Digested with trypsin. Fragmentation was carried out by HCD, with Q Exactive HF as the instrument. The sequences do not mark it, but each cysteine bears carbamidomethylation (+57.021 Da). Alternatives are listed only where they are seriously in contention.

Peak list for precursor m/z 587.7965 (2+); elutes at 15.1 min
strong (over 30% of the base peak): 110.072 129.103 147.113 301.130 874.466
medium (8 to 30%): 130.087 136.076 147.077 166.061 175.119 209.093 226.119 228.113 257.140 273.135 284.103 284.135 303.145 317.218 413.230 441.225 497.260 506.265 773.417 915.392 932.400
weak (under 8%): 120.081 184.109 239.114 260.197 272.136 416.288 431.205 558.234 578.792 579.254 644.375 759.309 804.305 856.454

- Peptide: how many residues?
  A total of 10 residues.

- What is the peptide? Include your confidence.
  YHTENNVGLK, near certain

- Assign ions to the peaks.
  {"y1": 147.113, "y2": 260.197, "y3": 317.218, "y4": 416.288, "y6": 644.375, "y7": 773.417, "y8": 874.466, "y9++": 506.265, "b2": 301.130, "b6": 759.309, "b8": 915.392, "y1-H2O": 129.103, "y1-NH3": 130.087, "y8-H2O": 856.454, "y9-H2O++": 497.260, "a2": 273.135, "parent-H2O++": 578.792, "internal HT": 239.114, "Imm-H": 110.072, "Imm-Y": 136.076}